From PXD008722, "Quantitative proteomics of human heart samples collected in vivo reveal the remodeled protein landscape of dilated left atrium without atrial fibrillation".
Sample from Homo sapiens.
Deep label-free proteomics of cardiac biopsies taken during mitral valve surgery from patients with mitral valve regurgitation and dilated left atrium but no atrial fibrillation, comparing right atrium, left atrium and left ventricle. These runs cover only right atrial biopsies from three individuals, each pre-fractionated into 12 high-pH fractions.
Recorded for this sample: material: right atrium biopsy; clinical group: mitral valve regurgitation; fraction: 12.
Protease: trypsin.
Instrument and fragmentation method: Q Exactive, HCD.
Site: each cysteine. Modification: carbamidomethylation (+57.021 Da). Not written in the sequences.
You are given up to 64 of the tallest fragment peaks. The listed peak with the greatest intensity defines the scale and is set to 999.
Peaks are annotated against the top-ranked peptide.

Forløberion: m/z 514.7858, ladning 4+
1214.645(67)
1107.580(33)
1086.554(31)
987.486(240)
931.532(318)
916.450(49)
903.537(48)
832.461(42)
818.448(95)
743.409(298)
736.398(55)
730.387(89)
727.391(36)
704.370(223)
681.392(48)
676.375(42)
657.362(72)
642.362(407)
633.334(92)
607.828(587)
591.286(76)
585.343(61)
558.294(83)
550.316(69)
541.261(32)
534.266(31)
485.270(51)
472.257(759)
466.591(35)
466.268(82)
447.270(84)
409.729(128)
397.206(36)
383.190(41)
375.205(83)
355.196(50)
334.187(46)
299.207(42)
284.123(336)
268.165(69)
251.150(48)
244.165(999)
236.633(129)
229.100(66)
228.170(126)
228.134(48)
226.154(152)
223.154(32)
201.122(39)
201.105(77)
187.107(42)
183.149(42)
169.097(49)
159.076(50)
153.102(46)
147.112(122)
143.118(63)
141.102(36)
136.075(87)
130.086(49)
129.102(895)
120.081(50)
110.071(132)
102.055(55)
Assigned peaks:
- imm(E), 102.06
- imm(H), 110.07
- y1-18, 129.10
- y1-17, 130.09
- b3-18^2+, 141.10
- y1, 147.11
- int(TG), 159.08
- int(PA), 169.10
- int(PM-28), 201.11
- int(VT), 201.12
- int(HI-28), 223.15
- y2-18, 226.15
- b2, 228.17
- int(PM), 229.10
- y4^2+, 236.63
- y2, 244.17
- int(HI), 251.15
- int(GLP), 268.17
- int(GEP), 284.12
- b3, 299.21
- int(PVH), 334.19
- y3, 375.21
- int(GEPV), 383.19
- int(IPAD), 397.21
- b8^2+, 409.73
- int(PVHI), 447.27
- b9^2+, 466.27
- y4, 472.26
- b5, 485.27
- int(PADVTG), 541.26
- b11^2+, 550.32
- y5, 585.34
- b12^2+, 607.83
- y6, 642.36
- b13^2+, 657.36
- b7, 681.39
- b15-18^2+, 727.39
- b15^2+, 736.40
- y7, 743.41
- b8, 818.45
- b17-18^2+, 832.46
- a9, 903.54
- b9, 931.53
- y11-18, 1107.58
- b12, 1214.65
Ranked matches:
1. VKAGEPVHIPADVTGLPMPK: 0.99
Elemental formula: C93H154N24O26S
Calculated monoisotopic mass: 2055.1187 Da
Matched intensity: 83%
Bond coverage: 15 of 19
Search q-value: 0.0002
Precursor neutral mass: 2055.114 Da